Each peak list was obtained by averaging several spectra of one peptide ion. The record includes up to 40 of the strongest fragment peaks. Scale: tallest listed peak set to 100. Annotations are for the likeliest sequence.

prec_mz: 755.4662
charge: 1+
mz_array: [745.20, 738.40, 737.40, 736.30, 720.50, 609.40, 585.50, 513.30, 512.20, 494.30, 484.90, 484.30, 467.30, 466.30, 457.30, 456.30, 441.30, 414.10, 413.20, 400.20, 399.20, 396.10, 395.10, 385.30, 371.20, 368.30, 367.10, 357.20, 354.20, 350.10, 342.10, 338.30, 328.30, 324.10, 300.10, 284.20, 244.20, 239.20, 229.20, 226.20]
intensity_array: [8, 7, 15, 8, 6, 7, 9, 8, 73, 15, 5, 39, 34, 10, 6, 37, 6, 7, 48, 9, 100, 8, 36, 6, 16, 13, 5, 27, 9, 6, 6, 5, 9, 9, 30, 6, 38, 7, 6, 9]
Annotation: 244.20 is y2 +PK; 357.20 is y3 +L; 456.30 is y4 +V; 300.10 is b3 +AVE; 399.20 is b4 +V; 512.20 is b5 +L; 226.20 is y2-18; 494.30 is b5-18; 371.20 is a4; 484.30 is a5; 737.40 is prec-18; 400.20 is b4 isotope; 457.30 is y4 isotope; 513.30 is b5 isotope
Candidates, best first:
- AVEVLPK (confident, 99%)
Modifications: none | Chemical formula: C35H62N8O10 | Backbone bonds with an ion: 3 of 6 | From protein: Gelsolin (GSN, P06396) | Organism: Homo sapiens | Order not fixed by the main ion series: A1-E3, P6-K7

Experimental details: The specimen is from Homo sapiens. Method used for fragmentation: CID. MS2 resolution: low (0.5 m/z tolerance).